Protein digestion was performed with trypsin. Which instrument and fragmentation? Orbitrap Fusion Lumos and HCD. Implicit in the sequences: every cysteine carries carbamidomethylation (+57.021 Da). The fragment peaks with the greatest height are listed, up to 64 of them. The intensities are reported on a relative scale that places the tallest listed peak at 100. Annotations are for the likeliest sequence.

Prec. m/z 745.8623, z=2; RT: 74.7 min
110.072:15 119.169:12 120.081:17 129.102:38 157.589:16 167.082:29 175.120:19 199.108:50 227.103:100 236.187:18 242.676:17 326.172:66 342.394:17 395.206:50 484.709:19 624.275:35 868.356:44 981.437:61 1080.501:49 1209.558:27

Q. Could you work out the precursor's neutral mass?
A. First m/z − 1.00728, then × 2: 1489.710 Da.

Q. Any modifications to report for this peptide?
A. The answer is no.

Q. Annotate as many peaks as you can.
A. 175.12 -> y_1, 199.11 -> internal-PE-CO, 227.10 -> internal-PE, 326.17 -> internal-PEV, 395.21 -> y_3, 624.28 -> y_5, 868.36 -> y_7, 981.44 -> y_8, 1080.50 -> y_9, 1209.56 -> y_10

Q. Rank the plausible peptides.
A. LAPEVLEDNDYGR [0.99]